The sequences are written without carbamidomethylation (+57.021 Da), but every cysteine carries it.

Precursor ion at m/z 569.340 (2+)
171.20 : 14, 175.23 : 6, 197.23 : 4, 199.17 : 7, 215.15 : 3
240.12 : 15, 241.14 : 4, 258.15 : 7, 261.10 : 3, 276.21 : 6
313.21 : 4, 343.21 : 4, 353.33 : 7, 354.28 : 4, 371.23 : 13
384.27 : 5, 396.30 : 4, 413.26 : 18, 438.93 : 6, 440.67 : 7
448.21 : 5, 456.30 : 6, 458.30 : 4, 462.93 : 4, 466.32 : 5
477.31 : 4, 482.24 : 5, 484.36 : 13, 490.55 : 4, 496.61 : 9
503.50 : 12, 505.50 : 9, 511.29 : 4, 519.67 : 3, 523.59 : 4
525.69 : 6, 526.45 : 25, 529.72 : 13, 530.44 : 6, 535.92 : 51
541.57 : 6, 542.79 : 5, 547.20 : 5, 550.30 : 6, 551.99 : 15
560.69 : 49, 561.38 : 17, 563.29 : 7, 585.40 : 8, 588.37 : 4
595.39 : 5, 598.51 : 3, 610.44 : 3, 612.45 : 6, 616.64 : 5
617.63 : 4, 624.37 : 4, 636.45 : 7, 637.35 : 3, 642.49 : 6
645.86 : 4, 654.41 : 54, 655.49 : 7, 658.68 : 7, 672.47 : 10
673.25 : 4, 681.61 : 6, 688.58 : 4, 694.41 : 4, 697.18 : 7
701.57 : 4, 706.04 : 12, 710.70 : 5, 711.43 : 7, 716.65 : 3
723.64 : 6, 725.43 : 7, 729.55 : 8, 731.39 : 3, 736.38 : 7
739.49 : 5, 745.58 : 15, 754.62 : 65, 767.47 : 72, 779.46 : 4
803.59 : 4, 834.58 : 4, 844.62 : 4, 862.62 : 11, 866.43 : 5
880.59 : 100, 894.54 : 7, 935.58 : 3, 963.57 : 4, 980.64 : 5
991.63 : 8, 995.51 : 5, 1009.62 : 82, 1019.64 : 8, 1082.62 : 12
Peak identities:
175.23 → y1 +R
276.21 → y2 +T
413.26 → y3 +H
526.45 → y4 +I
654.41 → y5 +Q
767.47 → y6 +L
880.59 → y7 +I
1009.62 → y8 +E
505.50 → y8++
371.23 → b3 +KEI
484.36 → b4 +L
612.45 → b5 +Q
725.43 → b6 +I
862.62 → b7 +H
963.57 → b8 +T
636.45 → y5-H2O
991.63 → y8-H2O
240.12 → b2-H2O
353.33 → b3-H2O
466.32 → b4-H2O
595.39 → b5-NH3
844.62 → b7-H2O
343.21 → a3
834.58 → a7
560.69 → parent-H2O++
655.49 → y5 M+1
Ranked matches:
1. KEILQIHTR 99%
Modified residues: none
Elemental formula: C50H88N16O14
Matched intensity: 49%
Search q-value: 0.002
Neutral mass: 1136.665 Da
Residues the ladder does not order: none

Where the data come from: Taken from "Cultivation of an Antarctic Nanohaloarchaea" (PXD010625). Digestion enzyme: trypsin. Mass spectrometer: Orbitrap Fusion Lumos. Fragment tolerance: 0.5 m/z.